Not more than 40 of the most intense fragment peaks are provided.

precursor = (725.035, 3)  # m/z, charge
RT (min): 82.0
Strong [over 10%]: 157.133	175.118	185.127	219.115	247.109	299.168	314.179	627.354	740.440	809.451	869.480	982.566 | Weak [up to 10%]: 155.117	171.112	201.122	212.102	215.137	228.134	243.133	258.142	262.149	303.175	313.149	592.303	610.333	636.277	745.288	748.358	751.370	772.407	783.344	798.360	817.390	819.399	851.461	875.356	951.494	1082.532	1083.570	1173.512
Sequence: ALNPSQTSM(+15.99)SGTLELPNIGAR [0.90]
Elemental formula: C90H153N27O33S | Explained intensity: 67% | Backbone bonds with an ion: 8 of 20 | Organism: Homo sapiens | Residues whose order the peaks leave open: A1-L2, P4-T12, P16-I18, G19-A20
Fragment annotation:
  157.133 a2
  171.112 IG internal
  175.118 y1
  185.127 b2
  212.102 NP internal
  215.137 TL internal
  228.134 LN internal
  243.133 LE internal
  299.168 b3
  303.175 y3
  313.149 PSQ internal
  314.179 y6²⁺
  610.333 y6-NH3
  627.354 y6
  740.440 y7
  851.461 y8-H2O
  869.480 y8
  982.566 y9
  1173.512 b12-H2O

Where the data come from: Sample: Homo sapiens. Experimental condition: material: monocyte culture supernatant (secretome); method: SDS-PAGE in-gel digest, nanoLC-MS/MS Q Exactive HCD, label-free. The proteins were cleaved with trypsin. Frag. method: HCD.